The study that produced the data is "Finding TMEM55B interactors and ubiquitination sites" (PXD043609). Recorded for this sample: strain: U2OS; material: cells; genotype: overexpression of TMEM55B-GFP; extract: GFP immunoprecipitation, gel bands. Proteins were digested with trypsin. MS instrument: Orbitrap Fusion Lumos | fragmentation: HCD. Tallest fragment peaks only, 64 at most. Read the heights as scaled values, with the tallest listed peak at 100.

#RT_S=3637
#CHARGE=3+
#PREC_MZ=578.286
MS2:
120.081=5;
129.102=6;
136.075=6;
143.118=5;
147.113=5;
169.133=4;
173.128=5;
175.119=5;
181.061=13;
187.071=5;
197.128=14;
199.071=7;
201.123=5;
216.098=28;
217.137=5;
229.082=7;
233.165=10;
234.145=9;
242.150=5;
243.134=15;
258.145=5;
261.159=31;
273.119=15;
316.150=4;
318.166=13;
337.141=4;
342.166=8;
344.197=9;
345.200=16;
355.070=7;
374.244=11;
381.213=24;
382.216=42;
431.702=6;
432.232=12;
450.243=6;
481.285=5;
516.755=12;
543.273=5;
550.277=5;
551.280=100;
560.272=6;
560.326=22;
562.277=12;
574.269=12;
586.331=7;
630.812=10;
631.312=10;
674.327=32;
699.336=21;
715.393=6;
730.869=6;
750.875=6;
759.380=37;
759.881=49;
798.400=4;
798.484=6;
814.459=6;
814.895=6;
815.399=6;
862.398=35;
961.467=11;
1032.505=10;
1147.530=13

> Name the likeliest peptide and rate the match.
SQGLSLDAVYHC(cam)LNR
Reliability: 99%
Could also be: none found

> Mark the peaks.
{"136.08": "imm. Y", "175.12": "y1", "199.07": "b2-NH3", "216.10": "b2", "258.15": "internal GLS", "273.12": "b3", "316.15": "internal SLD", "431.70": "y6 2+", "516.76": "y8 2+", "562.28": "y4", "574.27": "y9 2+", "630.81": "y10 2+", "631.31": "y10 2+ 13C", "674.33": "y11 2+", "699.34": "y5", "730.87": "y12 2+", "759.38": "y13 2+", "759.88": "y13 2+ 13C", "814.90": "y14-NH3 2+", "815.40": "y14-NH3 2+ 13C", "862.40": "y6", "961.47": "y7", "1032.51": "y8", "1147.53": "y9"}